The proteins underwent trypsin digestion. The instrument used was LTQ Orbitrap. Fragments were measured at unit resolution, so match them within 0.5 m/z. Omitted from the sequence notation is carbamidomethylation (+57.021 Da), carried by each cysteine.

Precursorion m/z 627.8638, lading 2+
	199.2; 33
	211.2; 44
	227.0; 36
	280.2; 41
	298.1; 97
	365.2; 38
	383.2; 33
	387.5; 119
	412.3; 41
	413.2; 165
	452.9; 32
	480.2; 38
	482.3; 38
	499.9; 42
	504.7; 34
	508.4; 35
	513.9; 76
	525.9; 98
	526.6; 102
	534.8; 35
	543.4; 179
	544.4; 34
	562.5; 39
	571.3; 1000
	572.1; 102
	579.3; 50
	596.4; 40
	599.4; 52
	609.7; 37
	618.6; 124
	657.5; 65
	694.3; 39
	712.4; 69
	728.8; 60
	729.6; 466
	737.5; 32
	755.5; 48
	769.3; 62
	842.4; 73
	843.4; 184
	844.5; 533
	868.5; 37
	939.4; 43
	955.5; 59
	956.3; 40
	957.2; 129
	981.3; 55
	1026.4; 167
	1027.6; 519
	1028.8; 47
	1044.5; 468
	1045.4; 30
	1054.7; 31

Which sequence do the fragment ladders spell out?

The precursor ion (m/z 627.8638, charge 2+) has a neutral mass of 1253.713 Da.

y series read C-terminus first; origin at water plus a proton (19.018):
y(n) 387.5: +368.5 = an unassigned stretch
y(n) 543.4: +155.9 = possibly R, or G + V (order not shown)
y(n) 729.6: +186.2 = W
y(n) 844.5: +114.9 = D
y(n) 1044.5: +200.0 = possibly A + E, or L/I + S, or T + V (order not shown)
Between the last y ion and the whole peptide (MH+): 210.2 = possibly L/I + P (order not shown)

Starting from a proton (1.007), the b series reads from the N-terminus:
b2 211.2: +210.2 = possibly L/I + P (order not shown)
b3 298.1: +86.9 = S
b(n) 769.3: +471.2 = an unassigned stretch
b(n) 868.5: +99.2 = V
b(n) 981.3: +112.8 = L/I
End of the b ladder to MH+ - H2O: 255.4 = possibly R + V (order not shown)

The complement of y 844.5 lies 113.1 from b 298.1: L/I
The complement of y 543.4 lies 57.0 from b 769.3: G

That gives <210.2>SLDWGVL<255.4>; these steps do not settle the rest. Any L could be I.

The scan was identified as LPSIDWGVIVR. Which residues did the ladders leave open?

210.2 Da is LP, whose residues add up to 210.137.
255.4 Da is VR, whose residues add up to 255.170.
The whole peptide comes to 1253.713 Da, against 1253.713 measured.

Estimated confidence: high
Marked peaks: y3 387.5 | y5 543.4 | y6 729.6 | y6++ 365.2 | y7 844.5 | y9 1044.5 | y10++ 571.3 | b2 211.2 | b3 298.1 | b7 769.3 | b8 868.5 | b9 981.3 | y8-H2O 939.4 | y9-NH3 1027.6 | b3-H2O 280.2 | b5-H2O 508.4 | b6-H2O 694.3 | a4 383.2 | precursor-H2O++ 618.6 | y5 isotope 544.4 | y9 isotope 1045.4